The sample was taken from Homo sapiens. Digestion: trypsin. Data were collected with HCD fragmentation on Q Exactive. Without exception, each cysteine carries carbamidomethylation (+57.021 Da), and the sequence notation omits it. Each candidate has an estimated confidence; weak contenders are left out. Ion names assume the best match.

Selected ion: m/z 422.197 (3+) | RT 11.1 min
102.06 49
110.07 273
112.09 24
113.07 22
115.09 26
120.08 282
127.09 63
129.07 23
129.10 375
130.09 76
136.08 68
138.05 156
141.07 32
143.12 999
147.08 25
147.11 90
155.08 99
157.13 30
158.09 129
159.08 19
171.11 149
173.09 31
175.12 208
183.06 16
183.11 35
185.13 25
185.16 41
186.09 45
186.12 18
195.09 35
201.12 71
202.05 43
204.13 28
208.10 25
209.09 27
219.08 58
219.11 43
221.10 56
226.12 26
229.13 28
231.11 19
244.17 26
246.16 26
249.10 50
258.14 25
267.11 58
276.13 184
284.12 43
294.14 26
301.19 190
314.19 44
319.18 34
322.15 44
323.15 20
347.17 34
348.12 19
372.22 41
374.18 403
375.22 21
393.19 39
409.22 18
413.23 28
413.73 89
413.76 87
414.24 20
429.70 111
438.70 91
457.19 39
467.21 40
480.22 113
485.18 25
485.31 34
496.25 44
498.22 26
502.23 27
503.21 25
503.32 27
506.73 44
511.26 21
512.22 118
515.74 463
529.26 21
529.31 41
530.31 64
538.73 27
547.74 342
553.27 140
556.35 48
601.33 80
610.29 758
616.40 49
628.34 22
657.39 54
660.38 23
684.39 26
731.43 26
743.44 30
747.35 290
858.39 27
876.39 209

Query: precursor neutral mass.
1263.569 Da, the result of (m/z minus 1.00728) times 3.

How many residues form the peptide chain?
The peptide has 12 residues.

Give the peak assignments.
m/z 175.12: y(1)
m/z 246.16: y(2)
m/z 409.22: y(3)
m/z 496.25: y(4)
m/z 553.27: y(5)
m/z 610.29: y(6)
m/z 747.35: y(7)
m/z 374.18: y(7)²⁺
m/z 876.39: y(8)
m/z 438.70: y(8)²⁺
m/z 512.22: y(9)²⁺
m/z 547.74: y(10)²⁺
m/z 171.11: b(2)
m/z 158.09: y(1)-NH3
m/z 229.13: y(2)-NH3
m/z 858.39: y(8)-H2O
m/z 429.70: y(8)-H2O²⁺
m/z 480.22: y(9)-CH4SO²⁺
m/z 503.21: y(9)-H2O²⁺
m/z 515.74: y(10)-CH4SO²⁺
m/z 538.73: y(10)-H2O²⁺
m/z 143.12: a(2)
m/z 157.13: internal LA-CO
m/z 185.13: internal LA
m/z 195.09: internal HG
m/z 219.08: internal AM(ox)
m/z 249.10: internal EH-H2O
m/z 267.11: internal EH
m/z 348.12: internal AM(ox)E
m/z 485.18: internal AM(ox)EH
m/z 102.06: imm(E)
m/z 110.07: imm(H)
m/z 112.09: imm(R-NH3)
m/z 136.08: imm(Y)

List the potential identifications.
- GLAM(ox)EHGGSYAR: firm

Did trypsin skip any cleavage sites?
The peptide contains none.

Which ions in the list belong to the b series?
b2.

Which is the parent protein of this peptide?
Plasmalemma vesicle-associated protein (PLVAP, Q9BX97), residues 2 to 13.

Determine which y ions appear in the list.
y1, y2, y3, y4, y5, y6, y7, y8, y9 and y10.